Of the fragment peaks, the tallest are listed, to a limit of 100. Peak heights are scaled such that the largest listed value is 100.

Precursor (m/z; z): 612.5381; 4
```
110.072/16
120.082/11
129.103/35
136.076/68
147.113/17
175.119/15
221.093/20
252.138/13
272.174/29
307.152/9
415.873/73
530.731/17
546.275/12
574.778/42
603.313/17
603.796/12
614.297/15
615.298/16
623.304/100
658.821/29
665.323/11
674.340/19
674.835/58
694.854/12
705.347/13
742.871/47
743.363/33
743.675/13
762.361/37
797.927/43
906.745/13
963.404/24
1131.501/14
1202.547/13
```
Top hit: YGAYNHQEPAAPGGTFAPDDGRR
Confidence in the match: 0.90
Calculated mass: 2446.1050 Da; Precursor mass error: +7.5 ppm; Bonds covered: 9 of 22; Protein: Dolichyl-phosphate-mannose-protein mannosyltransferase (C3Y92_14515, A0A4P6HQE0); Protein positions: 800-822; Observed mass: 2446.123 Da; Order not fixed by the main ion series: Y1-G2, A3-E8, G14-D19, D20-R22
Labelled peaks: y1 (175.119) | y4++ (252.138) | y10++ (546.275) | y11++ (574.778) | y12++ (623.304) | y12+++ (415.873) | y13++ (658.821) | y15++ (742.871) | b2 (221.093) | b8 (963.404) | b9++ (530.731) | b10 (1131.501) | b11 (1202.547) | y12-H2O++ (614.297) | H immonium (110.072) | F immonium (120.082) | Y immonium (136.076)

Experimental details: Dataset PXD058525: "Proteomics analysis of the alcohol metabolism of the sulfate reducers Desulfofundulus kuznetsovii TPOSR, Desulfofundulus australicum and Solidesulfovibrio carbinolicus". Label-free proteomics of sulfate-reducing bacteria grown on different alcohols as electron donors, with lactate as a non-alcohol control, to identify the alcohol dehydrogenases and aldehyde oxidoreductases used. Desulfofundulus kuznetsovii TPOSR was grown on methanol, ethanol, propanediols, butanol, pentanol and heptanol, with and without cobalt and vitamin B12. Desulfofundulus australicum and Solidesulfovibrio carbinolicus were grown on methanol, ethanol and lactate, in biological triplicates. Recorded for this sample: material: cells; genotype: wild type; treatment: electron donor: methanol; dose: 20 mM; medium: sulfate basal medium with cobalt and vitamin B12; time: mid-exponential phase. Cleavage enzyme: trypsin. Instrument used: Orbitrap Exploris 480. Fragmentation used: HCD.